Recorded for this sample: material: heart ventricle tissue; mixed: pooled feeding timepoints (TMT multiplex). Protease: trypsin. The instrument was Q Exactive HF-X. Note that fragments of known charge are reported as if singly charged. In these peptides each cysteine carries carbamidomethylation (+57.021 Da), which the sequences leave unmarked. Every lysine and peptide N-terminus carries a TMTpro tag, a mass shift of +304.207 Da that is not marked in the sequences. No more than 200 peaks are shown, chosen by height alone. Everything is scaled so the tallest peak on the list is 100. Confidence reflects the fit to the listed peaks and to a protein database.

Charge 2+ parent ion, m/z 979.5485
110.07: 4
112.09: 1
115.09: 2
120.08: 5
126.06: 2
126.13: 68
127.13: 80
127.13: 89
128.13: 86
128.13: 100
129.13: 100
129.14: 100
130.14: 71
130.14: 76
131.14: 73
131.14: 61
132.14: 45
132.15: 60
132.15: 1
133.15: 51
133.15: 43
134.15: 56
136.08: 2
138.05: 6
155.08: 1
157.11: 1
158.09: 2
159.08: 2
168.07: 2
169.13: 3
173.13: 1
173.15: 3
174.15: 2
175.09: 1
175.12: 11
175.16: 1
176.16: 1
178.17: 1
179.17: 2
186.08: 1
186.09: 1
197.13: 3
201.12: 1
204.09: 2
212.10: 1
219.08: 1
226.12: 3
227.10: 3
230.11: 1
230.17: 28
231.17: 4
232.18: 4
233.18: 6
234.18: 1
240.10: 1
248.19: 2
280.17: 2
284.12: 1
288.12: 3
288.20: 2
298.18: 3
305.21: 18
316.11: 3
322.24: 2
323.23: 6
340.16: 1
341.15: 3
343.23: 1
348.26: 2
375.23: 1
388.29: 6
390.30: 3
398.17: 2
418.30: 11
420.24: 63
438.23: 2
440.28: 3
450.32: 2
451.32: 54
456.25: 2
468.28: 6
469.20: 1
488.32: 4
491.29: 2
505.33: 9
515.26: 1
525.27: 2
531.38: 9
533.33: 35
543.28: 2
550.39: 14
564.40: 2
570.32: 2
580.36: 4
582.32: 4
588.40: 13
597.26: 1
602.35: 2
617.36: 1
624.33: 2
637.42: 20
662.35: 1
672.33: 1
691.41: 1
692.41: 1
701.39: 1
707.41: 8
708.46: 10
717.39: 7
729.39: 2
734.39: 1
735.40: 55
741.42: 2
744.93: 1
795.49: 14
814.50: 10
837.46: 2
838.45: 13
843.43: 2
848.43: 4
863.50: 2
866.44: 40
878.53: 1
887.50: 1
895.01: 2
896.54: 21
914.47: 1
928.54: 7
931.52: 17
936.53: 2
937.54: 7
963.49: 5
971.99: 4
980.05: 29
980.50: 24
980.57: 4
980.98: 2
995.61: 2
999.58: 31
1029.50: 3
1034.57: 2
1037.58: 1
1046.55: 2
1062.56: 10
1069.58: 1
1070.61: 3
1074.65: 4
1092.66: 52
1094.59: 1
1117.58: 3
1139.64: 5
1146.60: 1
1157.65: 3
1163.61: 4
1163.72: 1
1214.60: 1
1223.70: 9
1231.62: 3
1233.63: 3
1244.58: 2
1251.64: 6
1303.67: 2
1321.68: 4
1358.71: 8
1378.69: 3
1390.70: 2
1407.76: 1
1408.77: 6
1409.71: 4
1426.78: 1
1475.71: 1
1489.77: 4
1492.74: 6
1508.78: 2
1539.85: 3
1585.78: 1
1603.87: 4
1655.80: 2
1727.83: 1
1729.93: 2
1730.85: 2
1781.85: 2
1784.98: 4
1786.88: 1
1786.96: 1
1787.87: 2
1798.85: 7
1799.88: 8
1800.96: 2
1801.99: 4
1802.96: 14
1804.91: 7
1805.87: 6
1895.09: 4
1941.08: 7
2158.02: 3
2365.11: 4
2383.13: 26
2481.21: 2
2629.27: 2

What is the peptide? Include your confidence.
#1 DLW(ox)MPVTSASVK, very high, 98%

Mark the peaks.
126.13: reporter, 127.13: reporter, 127.13: reporter, 128.13: reporter, 128.13: reporter, 129.13: reporter, 129.14: reporter, 130.14: reporter, 130.14: reporter, 131.14: reporter, 131.14: reporter, 132.14: reporter, 132.15: reporter, 132.15: reporter, 133.15: reporter, 133.15: reporter, 134.15: reporter, 159.08: int(SA), 169.13: int(PV-CO), 173.13: int(VT-CO), 197.13: int(PV), 201.12: int(VT), 280.17: int(PVT-H2O), 298.18: int(PVT), 305.21: whole tag, 420.24: b1, 451.32: y1, 456.25: int(PVTSA), 505.33: a2, 533.33: b2, 543.28: int(PVTSAS), 550.39: y2, 637.42: y3, 707.41: a3, 708.46: y4, 717.39: b3-H2O, 735.40: b3, 795.49: y5, 838.45: a4, 848.43: b4-H2O, 866.44: b4, 878.53: y6-H2O, 896.54: y6, 963.49: b5, 995.61: y7, 1034.57: a6, 1062.56: b6, 1074.65: y8-H2O, 1092.66: y8, 1163.61: b7, 1223.70: y9, 1303.67: b9-H2O, 1321.68: b9, 1390.70: b10-H2O, 1407.76: y10-H2O, 1489.77: b11-H2O

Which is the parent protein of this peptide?
Titin (TTN, A0A9F5I8Y1), residues 16252 to 16263.

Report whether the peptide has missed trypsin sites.
The peptide contains none.

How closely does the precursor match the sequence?
Expected m/z 979.5493; deviation -0.8 ppm.